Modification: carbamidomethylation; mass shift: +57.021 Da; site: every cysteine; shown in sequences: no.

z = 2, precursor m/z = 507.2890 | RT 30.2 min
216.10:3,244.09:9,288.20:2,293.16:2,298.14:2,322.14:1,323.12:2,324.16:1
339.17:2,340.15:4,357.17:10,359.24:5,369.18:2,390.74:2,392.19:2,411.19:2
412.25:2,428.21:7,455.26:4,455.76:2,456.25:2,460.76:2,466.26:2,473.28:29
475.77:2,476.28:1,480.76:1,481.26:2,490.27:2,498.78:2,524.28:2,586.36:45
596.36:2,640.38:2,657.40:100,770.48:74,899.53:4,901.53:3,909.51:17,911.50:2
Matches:
- NELAINALR, 99%
Modifications: none
Calculated monoisotopic mass: 1012.5665 Da
Error: -3.1 ppm
Bond coverage: 6 of 8
Source protein: Capsid maturation protease (12, Q9B0A9)
Residues: 268-276
Species: Mycobacterium phage
Order not shown by the fragments: A7-R9
Identified fragments: 359.24 -> y3 | 473.28 -> y4 | 586.36 -> y5 | 657.40 -> y6 | 770.48 -> y7 | 899.53 -> y8 | 244.09 -> b2 | 357.17 -> b3 | 428.21 -> b4 | 456.25 -> y4-NH3 | 640.38 -> y6-NH3 | 339.17 -> b3-H2O | 340.15 -> b3-NH3 | 411.19 -> b4-NH3 | 216.10 -> a2 | 412.25 -> internal LAIN

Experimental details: Material from Mycobacterium phage Bxb1 was analysed. Sample conditions: material: purified phage particles; extract: SDS lysate, S-trap tryptic digest. Proteolysis was carried out with trypsin. Tandem mass spectra were obtained on timsTOF Pro 2.